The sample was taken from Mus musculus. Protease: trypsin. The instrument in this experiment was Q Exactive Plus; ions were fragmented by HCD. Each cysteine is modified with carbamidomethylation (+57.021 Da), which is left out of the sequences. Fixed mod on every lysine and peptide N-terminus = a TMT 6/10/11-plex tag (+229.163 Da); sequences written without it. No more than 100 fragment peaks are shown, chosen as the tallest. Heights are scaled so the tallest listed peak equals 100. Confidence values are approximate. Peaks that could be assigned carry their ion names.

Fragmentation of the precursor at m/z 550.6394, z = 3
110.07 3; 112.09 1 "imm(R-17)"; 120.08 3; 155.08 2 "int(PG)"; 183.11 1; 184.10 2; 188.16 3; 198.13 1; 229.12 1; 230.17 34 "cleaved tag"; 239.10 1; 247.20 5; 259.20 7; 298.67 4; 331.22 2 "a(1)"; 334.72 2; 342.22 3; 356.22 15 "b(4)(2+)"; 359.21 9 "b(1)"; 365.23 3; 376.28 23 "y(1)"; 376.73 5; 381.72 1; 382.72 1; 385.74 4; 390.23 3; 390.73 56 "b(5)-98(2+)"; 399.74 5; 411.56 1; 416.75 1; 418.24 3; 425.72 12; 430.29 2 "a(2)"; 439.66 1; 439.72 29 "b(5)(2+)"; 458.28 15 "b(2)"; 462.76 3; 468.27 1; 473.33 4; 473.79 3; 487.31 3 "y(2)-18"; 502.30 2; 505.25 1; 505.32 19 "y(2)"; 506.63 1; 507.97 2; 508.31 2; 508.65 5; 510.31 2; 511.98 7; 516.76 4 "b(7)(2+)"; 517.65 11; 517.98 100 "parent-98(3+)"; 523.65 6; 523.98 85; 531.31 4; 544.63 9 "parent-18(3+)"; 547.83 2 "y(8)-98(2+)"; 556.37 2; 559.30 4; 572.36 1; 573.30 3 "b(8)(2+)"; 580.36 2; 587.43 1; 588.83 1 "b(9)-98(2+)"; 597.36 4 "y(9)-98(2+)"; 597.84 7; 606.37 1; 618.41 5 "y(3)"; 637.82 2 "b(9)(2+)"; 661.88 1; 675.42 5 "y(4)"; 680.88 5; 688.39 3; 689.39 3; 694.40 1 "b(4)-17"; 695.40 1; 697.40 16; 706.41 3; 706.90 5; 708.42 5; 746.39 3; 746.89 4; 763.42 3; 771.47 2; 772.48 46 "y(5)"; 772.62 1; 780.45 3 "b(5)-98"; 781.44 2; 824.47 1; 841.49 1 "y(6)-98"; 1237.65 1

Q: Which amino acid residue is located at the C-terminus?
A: K, lysine.

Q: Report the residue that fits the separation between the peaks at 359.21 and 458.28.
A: A gap of 99.07 fits valine (V), residue mass 99.07.

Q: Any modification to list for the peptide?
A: Yes. The peptide carries the following: phosphorylation on S5.

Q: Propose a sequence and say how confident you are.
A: EVPRS(ph)PGIEK (confident)

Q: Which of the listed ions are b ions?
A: b1, b2, b4, b5, b7, b8 and b9.

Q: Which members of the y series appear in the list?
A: y1, y2, y3, y4 and y5.